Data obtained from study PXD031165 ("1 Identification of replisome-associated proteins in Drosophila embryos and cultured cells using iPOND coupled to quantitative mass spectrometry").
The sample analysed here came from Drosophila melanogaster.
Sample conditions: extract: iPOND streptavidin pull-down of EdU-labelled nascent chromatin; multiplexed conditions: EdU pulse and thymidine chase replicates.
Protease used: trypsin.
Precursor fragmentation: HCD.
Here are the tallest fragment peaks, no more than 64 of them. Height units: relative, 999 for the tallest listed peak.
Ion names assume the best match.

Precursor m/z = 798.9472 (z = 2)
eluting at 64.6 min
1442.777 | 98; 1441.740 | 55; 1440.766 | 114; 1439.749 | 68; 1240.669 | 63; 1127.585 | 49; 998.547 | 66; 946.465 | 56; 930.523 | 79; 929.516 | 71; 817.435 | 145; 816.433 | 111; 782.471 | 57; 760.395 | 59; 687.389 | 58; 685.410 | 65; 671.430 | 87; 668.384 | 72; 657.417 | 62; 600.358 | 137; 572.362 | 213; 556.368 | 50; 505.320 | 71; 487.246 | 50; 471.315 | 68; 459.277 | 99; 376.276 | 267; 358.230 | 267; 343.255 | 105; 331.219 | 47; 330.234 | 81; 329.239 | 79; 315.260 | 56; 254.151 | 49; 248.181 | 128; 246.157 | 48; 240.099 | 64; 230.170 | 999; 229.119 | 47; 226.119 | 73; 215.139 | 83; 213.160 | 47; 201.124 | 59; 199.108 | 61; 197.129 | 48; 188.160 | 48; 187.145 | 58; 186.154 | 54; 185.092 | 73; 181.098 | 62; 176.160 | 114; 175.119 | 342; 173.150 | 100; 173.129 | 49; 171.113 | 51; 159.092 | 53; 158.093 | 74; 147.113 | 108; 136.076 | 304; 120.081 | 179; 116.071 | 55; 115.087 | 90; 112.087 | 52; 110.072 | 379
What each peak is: y1 +K[TMT6plex] (376.276) | y2 +E (505.320) | y3 +Y (668.384) | b1 +[TMT6plex]-Q (358.230) | b2 +L (471.315) | b3 +E (600.358) | b4 +S (687.389) | b5 +E (816.433) | b6 +L (929.516) | a1 (330.234) | a3 (572.362) | imm Y (136.076) | tag ion (230.170) | b6 13C (930.523)
ID: [TMT6plex]-QLESELYEK[TMT6plex] (firm, 99%)
Elemental formula: C66[13C]8H119N13[15N]2O23
Matched intensity: 40%
Backbone bonds with an ion: 8 of 8
From protein: Transport and Golgi organization protein 1 (Tango1, Q9VMA7)
Position in protein: 878-886
Organism: Drosophila melanogaster
Residues whose order the peaks leave open: none